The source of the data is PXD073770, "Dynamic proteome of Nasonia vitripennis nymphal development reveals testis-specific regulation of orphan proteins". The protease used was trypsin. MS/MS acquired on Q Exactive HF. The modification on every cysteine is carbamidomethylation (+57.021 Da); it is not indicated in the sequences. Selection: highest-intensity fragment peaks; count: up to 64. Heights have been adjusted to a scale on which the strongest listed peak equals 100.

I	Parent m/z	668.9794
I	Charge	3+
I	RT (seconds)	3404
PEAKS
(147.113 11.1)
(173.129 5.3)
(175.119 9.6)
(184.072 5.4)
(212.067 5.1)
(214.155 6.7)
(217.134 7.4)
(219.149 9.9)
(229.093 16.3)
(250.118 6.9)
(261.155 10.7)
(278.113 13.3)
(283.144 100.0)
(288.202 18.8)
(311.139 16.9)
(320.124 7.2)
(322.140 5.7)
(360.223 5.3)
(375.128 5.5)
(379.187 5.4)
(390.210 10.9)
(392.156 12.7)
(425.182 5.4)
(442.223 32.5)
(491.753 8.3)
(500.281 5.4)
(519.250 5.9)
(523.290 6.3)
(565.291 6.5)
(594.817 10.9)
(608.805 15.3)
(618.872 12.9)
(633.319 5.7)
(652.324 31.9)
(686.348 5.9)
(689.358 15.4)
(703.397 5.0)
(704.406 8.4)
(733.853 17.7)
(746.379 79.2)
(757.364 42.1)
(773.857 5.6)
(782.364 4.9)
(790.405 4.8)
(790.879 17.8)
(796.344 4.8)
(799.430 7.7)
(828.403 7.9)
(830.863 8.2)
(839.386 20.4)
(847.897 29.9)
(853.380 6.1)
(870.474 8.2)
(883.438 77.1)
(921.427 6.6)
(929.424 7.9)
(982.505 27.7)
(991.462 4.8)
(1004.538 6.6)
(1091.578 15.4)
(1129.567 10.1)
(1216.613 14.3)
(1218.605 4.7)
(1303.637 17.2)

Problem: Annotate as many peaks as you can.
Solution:
* 175.119 = y1
* 229.093 = int(NN)
* 250.118 = int(YN-CO)
* 278.113 = int(YN)
* 283.144 = a2
* 311.139 = b2
* 322.140 = int(SSF)
* 390.210 = y3
* 392.156 = int(YNN)
* 425.182 = b3
* 442.223 = y8^2+
* 491.753 = y9^2+
* 519.250 = y4
* 565.291 = y10^2+
* 608.805 = y11^2+
* 652.324 = y12^2+
* 689.358 = y6
* 733.853 = y13^2+
* 746.379 = y7
* 782.364 = y14-NH3^2+
* 790.879 = y14^2+
* 839.386 = y15-NH3^2+
* 847.897 = y15^2+
* 883.438 = y8
* 929.424 = y16^2+
* 982.505 = y9
* 1129.567 = y10
* 1216.613 = y11
* 1303.637 = y12

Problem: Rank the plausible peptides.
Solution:
1) FYNNYSSFVHGGLETNR (99%)

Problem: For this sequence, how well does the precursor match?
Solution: We calculate m/z 668.9781, so the error is +1.9 ppm.

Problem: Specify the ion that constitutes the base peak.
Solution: The ion observed at m/z 283.144 is a2. It represents the first 2 residues (FY), charge 1+, minus CO.

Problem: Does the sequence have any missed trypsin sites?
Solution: Missed sites: 0.